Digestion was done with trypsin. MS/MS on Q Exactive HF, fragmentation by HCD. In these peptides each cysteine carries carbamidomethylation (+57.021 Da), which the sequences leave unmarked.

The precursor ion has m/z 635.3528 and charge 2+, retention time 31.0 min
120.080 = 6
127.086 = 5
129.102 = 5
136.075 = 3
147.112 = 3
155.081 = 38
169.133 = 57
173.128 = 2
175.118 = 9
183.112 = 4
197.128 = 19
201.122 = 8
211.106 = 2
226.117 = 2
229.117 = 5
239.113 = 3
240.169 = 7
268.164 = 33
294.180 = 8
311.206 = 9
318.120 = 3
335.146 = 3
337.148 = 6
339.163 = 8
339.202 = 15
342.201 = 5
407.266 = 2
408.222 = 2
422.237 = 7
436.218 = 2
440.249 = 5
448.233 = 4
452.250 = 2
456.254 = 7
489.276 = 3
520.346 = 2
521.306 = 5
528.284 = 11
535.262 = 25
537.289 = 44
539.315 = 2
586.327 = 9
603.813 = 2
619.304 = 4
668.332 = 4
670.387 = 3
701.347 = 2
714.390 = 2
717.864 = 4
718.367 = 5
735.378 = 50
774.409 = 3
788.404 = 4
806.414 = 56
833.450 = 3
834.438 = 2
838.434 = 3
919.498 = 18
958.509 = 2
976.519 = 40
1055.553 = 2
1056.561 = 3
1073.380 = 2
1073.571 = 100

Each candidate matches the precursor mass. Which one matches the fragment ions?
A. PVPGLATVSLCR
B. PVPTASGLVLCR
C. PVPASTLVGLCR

(A)

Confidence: near certain
Fragment assignments: 1073.571: y10 | 169.133: a2 | 806.414: y7 | 735.378: y6 | 537.289: y10 2+ | 976.519: y9 | 155.081: int(PG) | 268.164: int(PGL) | 535.262: y4 | 197.128: b2 | 919.498: y8 | 339.202: int(PGLA) | 528.284: y10-H2O 2+ | 175.118: y1 | 294.180: b3 | 201.122: int(TV) | 127.086: int(PG-CO) | 440.249: int(PGLAT) | 448.233: y3 | 183.112: int(TV-H2O) | 788.404: y7-H2O | 318.120: y2-NH3 | 335.146: y2 | 173.128: int(TV-CO) | 958.509: y9-H2O | 1055.553: y10-H2O | 539.315: int(PGLATV)